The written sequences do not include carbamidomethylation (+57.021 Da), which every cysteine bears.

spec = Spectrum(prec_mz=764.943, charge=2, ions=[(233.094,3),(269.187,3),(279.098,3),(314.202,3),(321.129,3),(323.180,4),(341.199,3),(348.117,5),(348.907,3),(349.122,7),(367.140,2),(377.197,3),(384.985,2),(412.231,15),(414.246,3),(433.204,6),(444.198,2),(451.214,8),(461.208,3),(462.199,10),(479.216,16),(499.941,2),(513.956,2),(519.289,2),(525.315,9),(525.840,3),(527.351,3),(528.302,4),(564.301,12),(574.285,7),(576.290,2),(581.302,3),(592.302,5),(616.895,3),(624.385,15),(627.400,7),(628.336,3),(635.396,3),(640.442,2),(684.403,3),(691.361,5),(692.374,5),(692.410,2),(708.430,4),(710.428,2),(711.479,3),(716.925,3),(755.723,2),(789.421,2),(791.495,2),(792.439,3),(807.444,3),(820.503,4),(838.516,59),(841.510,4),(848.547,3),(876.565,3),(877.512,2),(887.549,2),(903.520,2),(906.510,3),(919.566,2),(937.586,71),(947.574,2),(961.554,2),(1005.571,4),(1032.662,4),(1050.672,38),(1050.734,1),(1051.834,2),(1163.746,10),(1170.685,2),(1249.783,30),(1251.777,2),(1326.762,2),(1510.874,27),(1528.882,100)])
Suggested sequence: YDSLLVK(+86.04)VIAHGK (strong)
PTMs: hydroxyisobutyrylation on K7
Formula: C71H117N17O20
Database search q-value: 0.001
Annotated peaks: b2+ at 279.10, y3+ at 341.20, b3-H2O+ at 348.12, y4+ at 412.23, b4-H2O+ at 461.21, b4+ at 479.22, y5+ at 525.32, y9++ at 525.84, a5+ at 564.30, b5-H2O+ at 574.29, b5+ at 592.30, y11-H2O++ at 616.90, y6+ at 624.39, b6+ at 691.36, y7+ at 838.52, y8+ at 937.59, y9+ at 1050.67, y10+ at 1163.75, b10-H2O+ at 1170.69, precursor+ at 1528.88

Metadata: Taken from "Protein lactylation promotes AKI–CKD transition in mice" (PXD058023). Sample organism: Mus musculus. Sample details: material: kidney. The protease here was trypsin. The peptides were measured on timsTOF Pro. The software merged each recognised isotope cluster into one peak at charge 1.